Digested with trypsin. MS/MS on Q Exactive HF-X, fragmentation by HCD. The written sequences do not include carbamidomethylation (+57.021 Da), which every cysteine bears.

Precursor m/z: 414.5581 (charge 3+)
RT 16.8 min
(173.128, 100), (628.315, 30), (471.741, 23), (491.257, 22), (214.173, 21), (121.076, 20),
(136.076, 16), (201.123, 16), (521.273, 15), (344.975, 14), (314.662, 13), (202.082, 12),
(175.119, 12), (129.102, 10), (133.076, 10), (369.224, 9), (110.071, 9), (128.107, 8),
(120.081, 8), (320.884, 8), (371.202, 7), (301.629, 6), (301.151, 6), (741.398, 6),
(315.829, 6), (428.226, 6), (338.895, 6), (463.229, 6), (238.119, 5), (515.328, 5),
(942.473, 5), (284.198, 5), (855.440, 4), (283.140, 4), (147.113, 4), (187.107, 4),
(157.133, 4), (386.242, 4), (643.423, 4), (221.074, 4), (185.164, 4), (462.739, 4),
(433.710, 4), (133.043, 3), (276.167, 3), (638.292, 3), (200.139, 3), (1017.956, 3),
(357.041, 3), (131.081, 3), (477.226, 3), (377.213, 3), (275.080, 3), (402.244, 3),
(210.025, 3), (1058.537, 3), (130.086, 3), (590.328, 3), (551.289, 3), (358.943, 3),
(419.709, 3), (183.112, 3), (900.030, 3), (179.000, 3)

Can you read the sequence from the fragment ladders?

Given a precursor m/z of 414.5581 and a charge of 3+, the neutral mass equals 1240.652 Da.

y series from the C-terminal end, starting value H2O + H+ (19.018):
y1 175.119: +156.101 = R
y2 276.167: +101.048 = T
y3 377.213: +101.046 = T
y4 491.257: +114.044 = N
y5 628.315: +137.058 = H
y6 741.398: +113.083 = L/I
y7 855.440: +114.042 = N
y8 942.473: +87.033 = S
Subtracting the last y ion from MH+: 299.19 = a gap, left open

Sequence with mass gaps: (299.19 Da)SNLHNTTR. Leu and Ile weigh the same, so both are written L.

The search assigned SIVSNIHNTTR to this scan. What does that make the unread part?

299.19: SIV, 299.185 by calculation
Whole peptide: calculated 1240.652 Da, measured 1240.652.

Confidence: 99%
Assignments:
* 110.07 = Imm-H
* 173.13 = a(2)
* 175.12 = y(1)
* 183.11 = b(2)-H2O
* 187.11 = int(VS)
* 201.12 = b(2)
* 202.08 = int(SN)
* 276.17 = y(2)
* 283.14 = int(VSN-H2O)
* 301.15 = int(VSN)
* 314.66 = y(5) 2+
* 371.20 = y(6) 2+
* 377.21 = y(3)
* 419.71 = y(7)-NH3 2+
* 428.23 = y(7) 2+
* 462.74 = y(8)-H2O 2+
* 463.23 = y(8)-NH3 2+
* 471.74 = y(8) 2+
* 491.26 = y(4)
* 521.27 = y(9) 2+
* 628.32 = y(5)
* 741.40 = y(6)
* 855.44 = y(7)
* 942.47 = y(8)